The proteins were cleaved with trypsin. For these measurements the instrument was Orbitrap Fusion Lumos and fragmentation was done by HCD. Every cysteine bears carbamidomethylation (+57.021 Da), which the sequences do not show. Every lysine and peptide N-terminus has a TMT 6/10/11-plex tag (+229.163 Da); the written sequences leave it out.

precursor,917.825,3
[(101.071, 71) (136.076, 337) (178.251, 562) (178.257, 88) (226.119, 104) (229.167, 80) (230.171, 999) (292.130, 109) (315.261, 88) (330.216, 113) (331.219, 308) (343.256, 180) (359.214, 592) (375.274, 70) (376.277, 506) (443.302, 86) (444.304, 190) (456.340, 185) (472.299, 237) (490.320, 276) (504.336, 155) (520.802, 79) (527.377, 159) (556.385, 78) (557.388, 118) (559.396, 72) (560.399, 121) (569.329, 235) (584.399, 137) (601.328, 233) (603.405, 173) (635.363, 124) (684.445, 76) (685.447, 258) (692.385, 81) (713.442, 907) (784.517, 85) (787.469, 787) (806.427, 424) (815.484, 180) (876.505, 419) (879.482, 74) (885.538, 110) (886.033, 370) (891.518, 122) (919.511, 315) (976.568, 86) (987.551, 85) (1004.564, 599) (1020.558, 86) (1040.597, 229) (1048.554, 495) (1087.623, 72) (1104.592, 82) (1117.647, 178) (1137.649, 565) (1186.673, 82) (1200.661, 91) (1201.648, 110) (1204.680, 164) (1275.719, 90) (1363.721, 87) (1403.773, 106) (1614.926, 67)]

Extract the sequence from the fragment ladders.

Precursor m/z = 917.825, charge = 3+, neutral mass = 2750.453 Da.

y series | from C-terminus | start H2O + H+ (19.018):
y1 376.277: +357.259 = K(+229.16)
y2 490.320: +114.043 = N
y3 603.405: +113.085 = L/I
y5 879.482: +276.077 = tentatively E + M(+15.99), order unknown
y7 1104.592: +225.110 = tentatively P + Q, order unknown
y8 1201.648: +97.056 = P
End of the y ladder to MH+: 1549.81 = a gap, left open

b ions read from the N-terminal end; the starting point is a proton (1.007):
b1 343.256: +342.249 = L/I with the terminal +229.16
b2 456.340: +113.084 = L/I
b3 527.377: +71.037 = A
b4 584.399: +57.022 = G
b5 713.442: +129.043 = E
b6 876.505: +163.063 = Y
b7 1004.564: +128.059 = Q
b8 1117.647: +113.083 = L/I
b9 1204.680: +87.033 = S
b10 1275.719: +71.039 = A
b11 1403.773: +128.054 = Q

Across the two ladders, b 1403.773 to the complement of y 1201.648: 147.05 = M(+15.99)

Reading, N- to C-terminus: LLAGEYQLSAQM[Oxidation]P{225.110}{276.077}LNK (unresolved stretches are given as masses). L = Leu or Ile.

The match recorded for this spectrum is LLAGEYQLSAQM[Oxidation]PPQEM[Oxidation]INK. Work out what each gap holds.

PQ accounts for the 225.110 gap (calc. 225.111).
EM[Oxidation] accounts for the 276.077 gap (calc. 276.078).
Calculated mass 2750.439 Da; observed 2750.453 Da.

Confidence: 0.99
Fragment assignments: immonium Q (101.071) | immonium Y (136.076) | whole tag (230.171) | a1 (315.261) | b1 (343.256) | y1 (376.277) | b2 (456.340) | y2 (490.320) | b3 (527.377) | y8-CH4SO²⁺ (569.329) | b4 (584.399) | y8²⁺ (601.328) | y3 (603.405) | b5 (713.442) | y5-CH4SO (815.484) | b6 (876.505) | y5 (879.482) | a7 (976.568) | b7 (1004.564) | y7-CH4SO (1040.597) | y7 (1104.592) | b8 (1117.647) | y8-CH4SO (1137.649) | b9-H2O (1186.673) | y8 (1201.648) | b9 (1204.680) | b10 (1275.719) | b11 (1403.773)
Probably mixed in: TILQVTM[Oxidation]EDAIK, charge 2, m/z 918.53; its peaks: b2 (444.304) | b3 (557.388) | y3 (560.399) | b4 (685.447) | b5 (784.517)